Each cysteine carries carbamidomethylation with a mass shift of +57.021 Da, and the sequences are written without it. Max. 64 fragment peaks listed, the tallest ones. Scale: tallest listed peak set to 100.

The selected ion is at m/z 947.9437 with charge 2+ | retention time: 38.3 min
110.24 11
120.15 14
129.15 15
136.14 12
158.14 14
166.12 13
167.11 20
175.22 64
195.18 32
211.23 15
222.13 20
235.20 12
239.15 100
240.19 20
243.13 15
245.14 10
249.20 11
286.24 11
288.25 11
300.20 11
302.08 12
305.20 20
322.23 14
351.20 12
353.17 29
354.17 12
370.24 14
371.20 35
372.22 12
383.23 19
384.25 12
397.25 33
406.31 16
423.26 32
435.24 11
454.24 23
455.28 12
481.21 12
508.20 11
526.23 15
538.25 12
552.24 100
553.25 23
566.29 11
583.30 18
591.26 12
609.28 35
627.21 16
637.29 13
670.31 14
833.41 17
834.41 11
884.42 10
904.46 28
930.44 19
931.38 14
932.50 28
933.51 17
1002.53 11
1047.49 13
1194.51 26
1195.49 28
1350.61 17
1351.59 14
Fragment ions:
ion	m/z
y1 +R	175.22
y2 +L	288.25
y3 +M(+15.99)	435.24
b2 +TH	239.15
b3 +N	353.17
b4 +Q	481.21
b5 +G	538.25
b6 +V	637.29
y1-NH3	158.14
a2	211.23
a6	609.28
immonium H	110.24
immonium F	120.15
immonium Y	136.14
Best match: THNQGVFDVYSPDM(+15.99)LR
Confidence: 0.99
Mods: oxidation on M14
Elemental formula: C82H123N23O27S
Monoisotopic mass: 1893.8679 Da
Error: +2.6 ppm
Source protein: PFL-like enzyme TdcE (tdcE, P42632)

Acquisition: The sample material stems from Escherichia coli. Protein cleavage by trypsin. MS/MS on Orbitrap Fusion Lumos, fragmentation by HCD. The fragment scans are low resolution (about ±0.5 m/z).